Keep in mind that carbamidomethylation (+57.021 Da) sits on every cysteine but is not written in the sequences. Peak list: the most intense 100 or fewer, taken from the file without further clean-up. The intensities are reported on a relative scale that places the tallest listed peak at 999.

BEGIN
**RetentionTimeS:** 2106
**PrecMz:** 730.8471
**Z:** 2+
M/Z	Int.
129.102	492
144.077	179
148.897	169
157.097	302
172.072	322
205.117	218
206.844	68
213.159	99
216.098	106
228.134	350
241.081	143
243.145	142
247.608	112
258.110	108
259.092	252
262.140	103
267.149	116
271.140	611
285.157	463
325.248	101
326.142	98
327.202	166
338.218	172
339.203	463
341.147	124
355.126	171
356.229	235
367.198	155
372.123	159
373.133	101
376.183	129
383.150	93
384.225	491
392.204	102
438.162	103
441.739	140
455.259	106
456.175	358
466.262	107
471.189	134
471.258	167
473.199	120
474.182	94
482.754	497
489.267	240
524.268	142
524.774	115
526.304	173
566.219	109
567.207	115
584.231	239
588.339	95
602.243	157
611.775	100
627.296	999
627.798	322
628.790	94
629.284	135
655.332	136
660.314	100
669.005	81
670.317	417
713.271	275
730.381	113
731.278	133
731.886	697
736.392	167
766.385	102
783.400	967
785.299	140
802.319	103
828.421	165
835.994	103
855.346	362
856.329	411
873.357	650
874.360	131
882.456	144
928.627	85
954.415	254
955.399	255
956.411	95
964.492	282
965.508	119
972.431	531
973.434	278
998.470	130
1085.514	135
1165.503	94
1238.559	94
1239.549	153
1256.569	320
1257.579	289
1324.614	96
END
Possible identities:
* EENTQEAAVLNGVS: 99%
Modifications: none; Precursor mass error: +0.4 ppm; Bond coverage: 10 of 13; Source protein: RNA-binding protein FXR1 (FXR1, P51114); Position in protein: 608-621
Marked peaks: b8 873.357 | int(NGV) 271.140 | b9 972.431 | int(VLNG) 384.225 | int(LNG) 285.157 | b8-17 856.329 | b8-18 855.346 | b4-18 456.175 | b12 1256.569 | b12 iso1 1257.579 | b9 iso1 973.434 | b6-18 713.271 | b9-17 955.399 | b9-18 954.415 | b2 259.092 | y5 489.267 | b5-18 584.231 | y2 205.117 | b3-18 355.126 | y5-18 471.258 | int(VLN) 327.202 | b5 602.243 | b12-17 1239.549 | b2-18 241.081 | b7-17 785.299 | b10 1085.514 | b8 iso1 874.360 | y4 376.183 | int(ENTQ) 473.199 | y3 262.140 | b7 802.319 | b3 373.133 | y6 588.339 | b9-17 iso1 956.411 | b4 474.182 | b12-18 1238.559

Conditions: The biological source of the sample is Homo sapiens. Experimental condition: material: nucleus pulposus cells; treatment: antibody immunoprecipitation; extract: co-immunoprecipitate, SDS-PAGE in-gel digest. The sample was digested using trypsin. MS/MS on Q Exactive, fragmentation by HCD.